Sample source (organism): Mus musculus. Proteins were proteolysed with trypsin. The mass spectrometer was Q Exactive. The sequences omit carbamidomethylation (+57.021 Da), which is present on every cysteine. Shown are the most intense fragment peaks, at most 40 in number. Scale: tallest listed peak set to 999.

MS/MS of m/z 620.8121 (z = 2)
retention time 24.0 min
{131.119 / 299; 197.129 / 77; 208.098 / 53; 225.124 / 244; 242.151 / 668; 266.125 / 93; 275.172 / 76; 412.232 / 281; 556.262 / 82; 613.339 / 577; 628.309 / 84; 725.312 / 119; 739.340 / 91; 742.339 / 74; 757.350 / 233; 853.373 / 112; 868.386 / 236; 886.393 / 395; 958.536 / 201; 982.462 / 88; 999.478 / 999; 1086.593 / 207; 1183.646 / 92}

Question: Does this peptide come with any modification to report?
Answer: None.

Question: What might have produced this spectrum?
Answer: LQLEETDHQK
Match probability: 99%

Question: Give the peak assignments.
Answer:
999.478  y8
242.151  b2
886.393  y7
412.232  y3
225.124  b2-NH3
868.386  y7-H2O
757.350  y6
266.125  internal HQ
739.340  y6-H2O
628.309  y5
275.172  y2

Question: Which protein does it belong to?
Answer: Plectin (Plec, Q9QXS1), residues 2338 to 2347.

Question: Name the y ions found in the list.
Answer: y2, y3, y5, y6, y7 and y8.